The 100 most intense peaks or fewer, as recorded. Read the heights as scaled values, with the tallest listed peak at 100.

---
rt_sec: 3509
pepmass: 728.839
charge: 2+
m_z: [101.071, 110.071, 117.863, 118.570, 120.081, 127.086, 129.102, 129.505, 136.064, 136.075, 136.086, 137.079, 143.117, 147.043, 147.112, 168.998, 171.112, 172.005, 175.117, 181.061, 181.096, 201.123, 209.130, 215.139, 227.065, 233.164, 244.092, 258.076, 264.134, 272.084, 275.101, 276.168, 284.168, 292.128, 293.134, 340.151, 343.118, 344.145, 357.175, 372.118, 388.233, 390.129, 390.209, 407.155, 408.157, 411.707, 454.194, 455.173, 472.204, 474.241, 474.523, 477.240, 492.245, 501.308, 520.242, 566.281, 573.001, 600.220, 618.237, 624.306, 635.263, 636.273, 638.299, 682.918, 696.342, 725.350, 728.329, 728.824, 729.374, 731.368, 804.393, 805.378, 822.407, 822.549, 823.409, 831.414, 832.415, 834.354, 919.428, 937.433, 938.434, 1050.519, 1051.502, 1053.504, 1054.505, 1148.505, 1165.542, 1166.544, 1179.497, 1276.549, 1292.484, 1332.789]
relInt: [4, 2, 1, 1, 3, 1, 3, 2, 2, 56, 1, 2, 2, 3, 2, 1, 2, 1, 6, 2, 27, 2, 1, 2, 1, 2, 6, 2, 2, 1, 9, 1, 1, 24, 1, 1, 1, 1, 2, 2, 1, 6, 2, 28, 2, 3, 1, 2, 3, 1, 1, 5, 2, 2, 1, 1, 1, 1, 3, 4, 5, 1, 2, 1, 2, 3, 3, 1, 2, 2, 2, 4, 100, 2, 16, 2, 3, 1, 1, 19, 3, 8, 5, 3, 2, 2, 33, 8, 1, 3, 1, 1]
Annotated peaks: y1 +R 175.117; y2 +T 276.168; y3 +N 390.209; y4 +S 477.240; y5 +F 624.306; y6 +T 725.350; y7 +P 822.407; y7++ 411.707; y8 +D 937.433; y9 +L 1050.519; y10 +D 1165.542; b2 +YQ 292.128; b3 +D 407.155; b4 +L 520.242; b5 +D 635.263; y7-H2O 804.393; y7-NH3 805.378; y8-H2O 919.428; y10-NH3 1148.505; y11-H2O++ 638.299; b2-NH3 275.101; b3-NH3 390.129; b5-NH3 618.237; a2 264.134; a4 492.245; internal QD 244.092; internal DLD 344.145; internal QDL 357.175; internal QDLD 472.204; imm Q 101.071; imm F 120.081; imm Y 136.075; imm Y 13C 137.079; b2 13C 293.134; b3 13C 408.157; y7 13C 823.409; y8 13C 938.434; y10 13C 1166.544
Suggested sequence: YQDLDPTFSNTR - 0.99
Modified residues: none
Chemical formula: C63H93N17O23
Precursor neutral mass: 1455.663 Da
Order not shown by the fragments: Y1-Q2

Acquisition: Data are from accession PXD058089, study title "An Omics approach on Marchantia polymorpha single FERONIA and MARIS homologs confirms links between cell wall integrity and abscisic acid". Sample source (organism): Marchantia polymorpha. Sample details: run type: fraction series; material: thallus with rhizoids; pooled conditions: Tak-1, Tak-2, Mpfer-1, Mpmri-1; extract: strong cation exchange fractionation; fraction: SCX fraction 6. Protease for the digest: trypsin. Peptides were fragmented with HCD and the spectra were recorded on Q Exactive Plus.